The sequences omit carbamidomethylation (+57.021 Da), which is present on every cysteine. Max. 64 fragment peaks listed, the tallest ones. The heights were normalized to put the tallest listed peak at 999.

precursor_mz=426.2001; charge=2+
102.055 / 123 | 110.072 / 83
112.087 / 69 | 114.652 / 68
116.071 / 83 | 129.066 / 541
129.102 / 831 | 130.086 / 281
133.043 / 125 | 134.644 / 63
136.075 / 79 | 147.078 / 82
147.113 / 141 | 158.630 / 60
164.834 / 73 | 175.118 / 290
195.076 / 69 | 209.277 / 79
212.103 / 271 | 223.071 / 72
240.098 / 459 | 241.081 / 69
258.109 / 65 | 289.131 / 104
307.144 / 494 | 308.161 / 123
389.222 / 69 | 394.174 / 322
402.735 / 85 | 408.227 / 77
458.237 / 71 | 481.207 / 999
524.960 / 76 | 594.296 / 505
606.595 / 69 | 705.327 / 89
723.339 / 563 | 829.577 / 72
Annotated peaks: 147.11 y1; 307.14 y2; 394.17 y3; 481.21 y4; 594.30 y5; 258.11 b2; 129.10 y1-H2O; 130.09 y1-NH3; 289.13 y2-H2O; 705.33 y6-NH3; 240.10 b2-H2O; 241.08 b2-NH3; 102.06 a1; 133.04 immonium C(cam)
Proposed sequence: EQLSSCK
Posterior probability: 0.98
Calculated mass: 850.3855 Da
Precursor mass error: +0.2 ppm
Share of listed intensity explained: 59%
Bonds covered: 5 of 6
From protein: Uncharacterized protein C11orf96 (C11orf96, Q7Z7L8)
Species: Homo sapiens
Order taken from the database: E1-Q2

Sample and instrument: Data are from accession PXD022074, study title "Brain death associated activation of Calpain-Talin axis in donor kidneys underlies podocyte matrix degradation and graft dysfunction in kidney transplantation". The sample was taken from Homo sapiens. Experimental condition: run type: fraction series; material: kidney cortex biopsy, pooled; fraction: gel slice 22. The sample was digested using trypsin. The mass spectrometer used for acquisition was Q Exactive HF.